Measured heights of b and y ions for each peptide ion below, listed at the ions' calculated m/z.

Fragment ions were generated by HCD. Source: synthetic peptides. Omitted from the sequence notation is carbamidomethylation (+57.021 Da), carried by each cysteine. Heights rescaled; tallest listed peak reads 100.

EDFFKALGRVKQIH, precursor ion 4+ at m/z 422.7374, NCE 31
156.077 84 y1
245.077 3 b2
269.161 11 y2
317.535 3 y8+++
341.214 3 y9+++
383.912 23 y10+++
392.145 1 b3
397.219 2 y3
419.256 55 y7++
432.935 36 y11+++
475.798 44 y8++
481.958 26 y12+++
511.317 100 y9++
520.300 22 y13+++
525.314 1 y4
575.364 34 y10++
624.383 1 y5
646.362 1 b11++
648.899 11 y11++
837.505 1 y7
1021.627 1 y9

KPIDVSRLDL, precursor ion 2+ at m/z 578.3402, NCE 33
132.102 1 y1
226.155 12 b2
247.129 2 y2
339.239 7 b3
398.737 2 b7++
454.266 4 b4
455.279 2 b8++
512.793 13 b9++
514.293 31 y9++
516.314 2 y4
553.334 2 b5
603.346 14 y5
702.414 32 y6
817.441 75 y7
930.525 48 y8
1027.578 100 y9

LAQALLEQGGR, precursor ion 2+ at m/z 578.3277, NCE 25
175.119 3 y1
185.128 36 b2
232.140 6 y2
289.162 30 y3
313.187 73 b3
330.177 3 y6++
384.224 60 b4
386.719 4 y7++
417.220 41 y4
486.267 75 y9++
497.308 45 b5
521.786 16 y10++
546.263 87 y5
610.392 16 b6
659.347 100 y6
739.435 4 b7
772.431 59 y7
843.468 62 y8
867.493 2 b8
971.527 16 y9
1042.564 5 y10